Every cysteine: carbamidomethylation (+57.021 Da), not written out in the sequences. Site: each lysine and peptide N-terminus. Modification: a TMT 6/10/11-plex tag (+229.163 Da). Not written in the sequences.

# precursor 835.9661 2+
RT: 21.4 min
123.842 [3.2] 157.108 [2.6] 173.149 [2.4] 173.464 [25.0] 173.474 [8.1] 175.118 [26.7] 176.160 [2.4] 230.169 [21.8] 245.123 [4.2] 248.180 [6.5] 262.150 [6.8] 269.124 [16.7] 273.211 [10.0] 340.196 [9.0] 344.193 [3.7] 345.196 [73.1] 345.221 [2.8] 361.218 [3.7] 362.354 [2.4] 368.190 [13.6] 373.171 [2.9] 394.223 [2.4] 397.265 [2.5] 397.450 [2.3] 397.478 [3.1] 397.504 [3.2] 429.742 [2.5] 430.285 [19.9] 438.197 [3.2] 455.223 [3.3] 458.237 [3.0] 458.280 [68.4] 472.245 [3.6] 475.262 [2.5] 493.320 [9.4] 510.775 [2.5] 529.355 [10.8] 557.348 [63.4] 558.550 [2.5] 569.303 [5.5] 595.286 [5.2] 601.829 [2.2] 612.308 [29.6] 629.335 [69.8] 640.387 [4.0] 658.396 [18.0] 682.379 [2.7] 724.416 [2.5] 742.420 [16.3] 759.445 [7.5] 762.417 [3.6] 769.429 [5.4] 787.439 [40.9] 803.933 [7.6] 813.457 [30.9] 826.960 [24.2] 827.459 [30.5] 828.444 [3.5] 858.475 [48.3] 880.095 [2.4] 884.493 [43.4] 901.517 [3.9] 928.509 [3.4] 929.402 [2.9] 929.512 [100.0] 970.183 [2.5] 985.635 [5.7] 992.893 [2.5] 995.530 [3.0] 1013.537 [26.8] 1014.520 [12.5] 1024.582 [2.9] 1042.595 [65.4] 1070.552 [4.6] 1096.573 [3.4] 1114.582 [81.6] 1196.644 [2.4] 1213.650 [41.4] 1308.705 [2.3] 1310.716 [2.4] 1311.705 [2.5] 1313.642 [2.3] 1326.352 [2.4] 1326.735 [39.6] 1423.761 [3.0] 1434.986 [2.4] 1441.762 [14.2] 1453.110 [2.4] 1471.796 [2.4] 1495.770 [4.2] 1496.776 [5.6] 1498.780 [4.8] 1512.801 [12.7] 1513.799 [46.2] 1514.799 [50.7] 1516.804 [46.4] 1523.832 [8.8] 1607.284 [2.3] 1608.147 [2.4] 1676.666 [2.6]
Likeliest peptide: DLVTEAAIPGNVSR
Posterior probability: 0.99
Modified residues: only the fixed ones; Chemical formula: C69[13C]4H124N19[15N]O24; Precursor mass error: -1.5 ppm; Bonds covered: 12 of 13; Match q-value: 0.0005; Protein: RNA helicase (CTHT_0052410, G0SDN5); Residues: 272-285; Precursor neutral mass: 1669.918 Da; Order not shown by the fragments: P9-G10
Peaks accounted for: 175.118 y1, 262.150 y2, 361.218 y3, 475.262 y4, 629.335 y6, 742.420 y7, 813.457 y8, 884.493 y9, 1013.537 y10, 1114.582 y11, 1213.650 y12, 1326.735 y13, 345.196 b1, 458.280 b2, 557.348 b3, 658.396 b4, 787.439 b5, 858.475 b6, 929.512 b7, 1042.595 b8, 1310.716 b11, 157.108 y1-H2O, 245.123 y2-NH3, 344.193 y3-NH3, 458.237 y4-NH3, 612.308 y6-NH3, 995.530 y10-H2O, 1096.573 y11-H2O, 640.387 b4-H2O, 769.429 b5-H2O, 1024.582 b8-H2O, 430.285 a2, 529.355 a3, 759.445 a5, 901.517 a7, 826.960 parent-H2O^2, 827.459 parent-NH3^2, 269.124 int PGN, 368.190 int PGNV, 373.171 int TEAA, 455.223 int PGNVS, 230.169 whole tag

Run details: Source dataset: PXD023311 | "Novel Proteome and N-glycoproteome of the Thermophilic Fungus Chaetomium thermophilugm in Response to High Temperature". Taxon: Thermochaetoides thermophila. The sample: strain: CGMCC 3.17990; material: mycelium; medium: CCM medium; time: 3 days growth; temperature: 30, 50 and 55 °C mixed in one TMT set; fraction: 16. The proteins were cleaved with trypsin. Fragmentation was carried out by HCD, with Q Exactive Plus as the instrument.